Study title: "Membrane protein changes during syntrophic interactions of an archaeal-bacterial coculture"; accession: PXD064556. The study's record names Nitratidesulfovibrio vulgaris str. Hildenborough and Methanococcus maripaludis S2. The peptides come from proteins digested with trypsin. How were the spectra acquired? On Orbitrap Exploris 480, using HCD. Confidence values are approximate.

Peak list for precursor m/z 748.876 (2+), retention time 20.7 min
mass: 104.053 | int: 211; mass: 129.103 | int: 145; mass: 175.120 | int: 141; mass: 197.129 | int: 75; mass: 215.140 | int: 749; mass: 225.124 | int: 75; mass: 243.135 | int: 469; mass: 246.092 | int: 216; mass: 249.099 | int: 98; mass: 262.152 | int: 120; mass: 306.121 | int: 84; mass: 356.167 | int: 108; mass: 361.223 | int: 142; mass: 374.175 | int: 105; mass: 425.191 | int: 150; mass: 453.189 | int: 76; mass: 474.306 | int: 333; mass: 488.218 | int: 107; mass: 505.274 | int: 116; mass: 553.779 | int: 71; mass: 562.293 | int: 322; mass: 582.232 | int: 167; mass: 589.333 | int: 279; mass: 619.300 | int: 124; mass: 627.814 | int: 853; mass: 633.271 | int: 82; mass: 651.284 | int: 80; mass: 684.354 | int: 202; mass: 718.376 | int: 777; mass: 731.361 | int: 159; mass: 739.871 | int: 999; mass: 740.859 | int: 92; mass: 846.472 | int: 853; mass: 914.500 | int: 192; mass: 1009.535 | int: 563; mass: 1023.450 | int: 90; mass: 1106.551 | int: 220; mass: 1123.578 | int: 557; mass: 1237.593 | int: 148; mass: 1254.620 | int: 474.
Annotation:
y1 175.12
y2 262.15
y3 361.22
y4 474.31
y5 589.33
y6 718.38
y7 846.47
y8 1009.54
y8++ 505.27
y9 1123.58
y9++ 562.29
y10 1254.62
y10++ 627.81
y11++ 684.35
b2 243.14
b3 374.18
b4 488.22
b5 651.28
b8 1023.45
y9-NH3 1106.55
y9-NH3++ 553.78
y10-NH3 1237.59
y10-NH3++ 619.30
b2-H2O 225.12
b3-H2O 356.17
b5-H2O 633.27
a2 215.14
prec-H2O++ 739.87
internal MN 246.09
immonium M 104.05
Likeliest peptide: EIMNYKEDIVSR [0.99]
Molecular formula: C64H105N17O22S | Explained intensity: 89% | Cleavages seen: 11 of 11 | Organism: Nitratidesulfovibrio vulgaris | Neutral mass: 1495.737 Da